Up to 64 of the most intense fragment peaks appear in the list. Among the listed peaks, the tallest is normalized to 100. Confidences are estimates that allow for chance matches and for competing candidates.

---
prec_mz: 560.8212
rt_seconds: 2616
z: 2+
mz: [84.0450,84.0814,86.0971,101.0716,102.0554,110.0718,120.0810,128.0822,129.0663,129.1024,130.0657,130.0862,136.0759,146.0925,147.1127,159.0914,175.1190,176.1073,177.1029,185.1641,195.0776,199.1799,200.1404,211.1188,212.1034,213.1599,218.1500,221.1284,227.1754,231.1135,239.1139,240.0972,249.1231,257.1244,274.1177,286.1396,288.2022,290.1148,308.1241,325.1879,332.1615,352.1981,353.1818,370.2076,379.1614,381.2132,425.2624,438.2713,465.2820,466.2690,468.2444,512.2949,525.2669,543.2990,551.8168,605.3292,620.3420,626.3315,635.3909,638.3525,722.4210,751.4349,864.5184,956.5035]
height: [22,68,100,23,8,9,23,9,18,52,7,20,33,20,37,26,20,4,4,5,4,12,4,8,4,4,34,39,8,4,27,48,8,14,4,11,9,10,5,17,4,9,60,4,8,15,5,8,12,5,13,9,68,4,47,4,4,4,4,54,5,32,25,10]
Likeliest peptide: QQLLIGSYAK
Est. probability: 99%
Elemental formula: C51H85N13O15
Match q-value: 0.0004
Neutral mass: 1119.628 Da
Peaks accounted for: 147.1127 [y1] | 218.1500 [y2] | 381.2132 [y3] | 468.2444 [y4] | 525.2669 [y5] | 638.3525 [y6] | 751.4349 [y7] | 864.5184 [y8] | 257.1244 [b2] | 370.2076 [b3] | 129.1024 [y1-H2O] | 130.0862 [y1-NH3] | 200.1404 [y2-H2O] | 620.3420 [y6-H2O] | 239.1139 [b2-H2O] | 240.0972 [b2-NH3] | 352.1981 [b3-H2O] | 353.1818 [b3-NH3] | 465.2820 [b4-H2O] | 466.2690 [b4-NH3] | 635.3909 [b6-H2O] | 722.4210 [b7-H2O] | 101.0716 [a1] | 551.8168 [parent-H2O++] | 199.1799 [LL-CO internal] | 227.1754 [LL internal] | 290.1148 [GSY-H2O internal] | 308.1241 [GSY internal] | 379.1614 [GSYA internal] | 84.0450 [Imm-Q-NH3] | 84.0814 [Imm-K-NH3] | 86.0971 [Imm-L/I] | 136.0759 [Imm-Y]

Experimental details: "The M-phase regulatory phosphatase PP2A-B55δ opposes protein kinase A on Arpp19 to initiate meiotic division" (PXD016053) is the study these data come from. Species: Xenopus laevis. Proteolysis: trypsin. Spectra from Q Exactive Plus.